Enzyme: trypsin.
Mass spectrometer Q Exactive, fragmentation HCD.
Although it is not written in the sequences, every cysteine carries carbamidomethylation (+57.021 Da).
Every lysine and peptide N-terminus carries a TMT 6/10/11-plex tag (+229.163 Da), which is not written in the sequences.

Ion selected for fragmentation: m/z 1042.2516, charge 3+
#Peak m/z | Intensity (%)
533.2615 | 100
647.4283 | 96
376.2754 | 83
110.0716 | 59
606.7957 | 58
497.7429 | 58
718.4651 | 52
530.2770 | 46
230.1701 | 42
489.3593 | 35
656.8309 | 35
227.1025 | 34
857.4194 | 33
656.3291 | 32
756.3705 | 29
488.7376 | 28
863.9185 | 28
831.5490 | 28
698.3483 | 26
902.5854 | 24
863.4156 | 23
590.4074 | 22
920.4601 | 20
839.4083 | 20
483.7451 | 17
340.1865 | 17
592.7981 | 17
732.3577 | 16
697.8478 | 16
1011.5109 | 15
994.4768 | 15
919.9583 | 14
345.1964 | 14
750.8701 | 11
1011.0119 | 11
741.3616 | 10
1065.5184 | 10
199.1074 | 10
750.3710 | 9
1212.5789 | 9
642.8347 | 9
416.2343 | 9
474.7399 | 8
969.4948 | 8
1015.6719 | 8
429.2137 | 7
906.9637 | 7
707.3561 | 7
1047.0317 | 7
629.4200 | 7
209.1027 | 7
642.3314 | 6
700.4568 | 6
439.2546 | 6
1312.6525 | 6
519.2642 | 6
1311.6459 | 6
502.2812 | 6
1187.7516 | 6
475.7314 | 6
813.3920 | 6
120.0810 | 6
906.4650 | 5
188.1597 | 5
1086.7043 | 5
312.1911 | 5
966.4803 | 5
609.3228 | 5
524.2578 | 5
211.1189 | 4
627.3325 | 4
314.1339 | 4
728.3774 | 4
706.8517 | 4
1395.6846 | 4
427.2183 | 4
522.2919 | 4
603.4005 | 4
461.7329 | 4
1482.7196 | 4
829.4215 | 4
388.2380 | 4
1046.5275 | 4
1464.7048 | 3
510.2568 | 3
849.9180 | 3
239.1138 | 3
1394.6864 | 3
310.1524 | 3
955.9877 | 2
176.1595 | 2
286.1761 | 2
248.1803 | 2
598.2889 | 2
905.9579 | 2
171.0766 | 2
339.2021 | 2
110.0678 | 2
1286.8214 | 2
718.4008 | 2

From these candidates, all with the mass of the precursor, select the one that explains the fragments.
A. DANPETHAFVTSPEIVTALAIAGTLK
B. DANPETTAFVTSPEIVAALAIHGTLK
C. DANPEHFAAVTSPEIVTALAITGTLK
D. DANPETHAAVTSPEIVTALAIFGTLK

A (DANPETHAFVTSPEIVTALAIAGTLK). b and y ions matched in the spectrum: 31 for A, 11 for B, 9 for C and 14 for D.

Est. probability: 0.99
Annotation:
y_1: 376.2754
y_2: 489.3593
y_3: 590.4074
y_4: 647.4283
y_5: 718.4651
y_6: 831.5490
y_7: 902.5854
y_8: 1015.6719
y_9: 1086.7043
y_10: 1187.7516
y_11: 1286.8214
y_12^2: 700.4568
b_1: 345.1964
b_2: 416.2343
b_3: 530.2770
b_4: 627.3325
b_5: 756.3705
b_6: 857.4194
b_7: 994.4768
b_7^2: 497.7429
b_8: 1065.5184
b_8^2: 533.2615
b_9: 1212.5789
b_9^2: 606.7957
b_10: 1311.6459
b_10^2: 656.3291
b_11^2: 706.8517
b_12^2: 750.3710
b_14^2: 863.4156
b_15^2: 919.9583
b_16^2: 969.4948
y_4-H2O: 629.4200
b_4-H2O: 609.3228
b_6-H2O: 839.4083
b_7-H2O^2: 488.7376
b_8-H2O^2: 524.2578
b_11-H2O: 1394.6864
b_11-NH3: 1395.6846
b_11-H2O^2: 697.8478
b_12-H2O^2: 741.3616
b_17-H2O^2: 1011.0119
b_17-NH3^2: 1011.5109
b_18-H2O^2: 1046.5275
a_2: 388.2380
a_3: 502.2812
a_5: 728.3774
a_6: 829.4215
a_7: 966.4803
int PE-CO: 199.1074
int HA: 209.1027
int TH-CO: 211.1189
int PE: 227.1025
int TH: 239.1138
int TAL: 286.1761
int THA: 310.1524
int SPE: 314.1339
int PEI: 340.1865
int SPEI: 427.2183
int PEIV: 439.2546
immonium H: 110.0716
immonium F: 120.0810
intact tag: 230.1701
b_10^2 M+1: 656.8309
b_11-H2O^2 M+1: 698.3483
b_11^2 M+1: 707.3561
b_12^2 M+1: 750.8701
b_14^2 M+1: 863.9185
b_15^2 M+1: 920.4601
b_18-H2O^2 M+1: 1047.0317
b_10 M+1: 1312.6525